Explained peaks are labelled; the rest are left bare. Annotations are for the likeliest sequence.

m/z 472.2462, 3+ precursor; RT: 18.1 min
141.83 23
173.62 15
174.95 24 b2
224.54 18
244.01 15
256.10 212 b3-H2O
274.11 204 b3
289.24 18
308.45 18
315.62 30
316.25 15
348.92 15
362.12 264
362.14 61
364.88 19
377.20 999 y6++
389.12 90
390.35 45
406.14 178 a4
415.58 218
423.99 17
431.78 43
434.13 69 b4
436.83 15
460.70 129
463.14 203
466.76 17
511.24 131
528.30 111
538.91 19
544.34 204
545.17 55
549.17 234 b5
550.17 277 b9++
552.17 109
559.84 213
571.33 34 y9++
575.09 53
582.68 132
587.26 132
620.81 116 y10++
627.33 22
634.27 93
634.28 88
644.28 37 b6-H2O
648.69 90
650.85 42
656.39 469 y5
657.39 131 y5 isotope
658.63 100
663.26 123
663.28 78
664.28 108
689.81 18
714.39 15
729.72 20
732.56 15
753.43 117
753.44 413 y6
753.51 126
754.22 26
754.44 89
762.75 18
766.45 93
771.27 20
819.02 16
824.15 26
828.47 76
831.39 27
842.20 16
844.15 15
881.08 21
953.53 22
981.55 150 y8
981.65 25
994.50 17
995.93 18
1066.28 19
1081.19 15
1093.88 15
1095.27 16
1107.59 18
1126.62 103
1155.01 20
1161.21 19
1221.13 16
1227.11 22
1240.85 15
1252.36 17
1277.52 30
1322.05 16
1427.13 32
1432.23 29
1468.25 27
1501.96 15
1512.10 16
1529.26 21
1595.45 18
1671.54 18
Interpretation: SSVC(cam)DIPPK(gg)GLK, 95%
PTMs: carbamidomethylation on C4 and a diglycine remnant of ubiquitin on K9
Calculated mass: 1413.7286 Da
Error: -8.3 ppm
Share of listed intensity explained: 44%
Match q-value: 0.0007
Precursor neutral mass: 1413.717 Da

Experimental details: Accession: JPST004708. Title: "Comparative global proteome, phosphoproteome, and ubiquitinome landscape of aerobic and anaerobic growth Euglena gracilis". This one is from Euglena gracilis. Sample conditions: strain: NIES-48; material: cells; treatment: anaerobic (sealed, dark, no shaking, 2 days); medium: nitrogen-free modified Cramer-Myers medium pH 3.5; extract: K-epsilon-GG ubiquitin remnant peptide enrichment; method: timsTOF HT, 60 min gradient, DDA. The protease here was trypsin. MS2 resolution: low (0.5 m/z tolerance).